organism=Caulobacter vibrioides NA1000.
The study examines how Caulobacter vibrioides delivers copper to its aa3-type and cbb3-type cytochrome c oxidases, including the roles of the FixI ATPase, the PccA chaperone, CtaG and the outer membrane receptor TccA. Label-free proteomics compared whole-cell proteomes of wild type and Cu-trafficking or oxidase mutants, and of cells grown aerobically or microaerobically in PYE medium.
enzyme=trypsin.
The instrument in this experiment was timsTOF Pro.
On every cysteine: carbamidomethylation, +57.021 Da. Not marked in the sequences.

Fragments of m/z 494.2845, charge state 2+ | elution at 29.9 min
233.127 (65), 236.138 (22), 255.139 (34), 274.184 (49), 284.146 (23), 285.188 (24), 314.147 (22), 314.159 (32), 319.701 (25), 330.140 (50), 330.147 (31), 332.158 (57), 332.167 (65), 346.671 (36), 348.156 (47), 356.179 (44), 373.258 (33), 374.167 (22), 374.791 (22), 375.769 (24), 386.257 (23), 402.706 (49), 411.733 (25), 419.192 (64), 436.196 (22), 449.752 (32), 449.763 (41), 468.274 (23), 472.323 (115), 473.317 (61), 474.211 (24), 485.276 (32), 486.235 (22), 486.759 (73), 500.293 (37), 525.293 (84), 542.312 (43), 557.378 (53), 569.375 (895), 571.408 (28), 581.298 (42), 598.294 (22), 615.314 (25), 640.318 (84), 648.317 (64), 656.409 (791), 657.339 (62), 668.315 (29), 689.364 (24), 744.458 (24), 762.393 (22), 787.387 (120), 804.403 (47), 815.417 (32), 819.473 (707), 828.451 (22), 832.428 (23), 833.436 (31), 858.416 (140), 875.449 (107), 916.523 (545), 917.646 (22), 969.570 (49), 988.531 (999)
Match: APYSPVVVR - 99%
PTMs: none; Theoretical neutral mass: 986.5549 Da; Intensity explained: 53%; Organism: Caulobacter vibrioides; Neutral mass: 986.554 Da; Residues whose order the peaks leave open: V8-R9
Labelled peaks: {"y2": 274.184, "y5²⁺": 285.188, "b3-H2O": 314.147, "y6-H2O²⁺": 319.701, "b3": 332.158, "int(PYS)": 348.156, "y3": 373.258, "b4": 419.192, "y8-H2O²⁺": 449.763, "y4": 472.323, "p-H2O²⁺": 485.276, "y5": 569.375, "b6": 615.314, "y6": 656.409, "y7": 819.473, "y8": 916.523}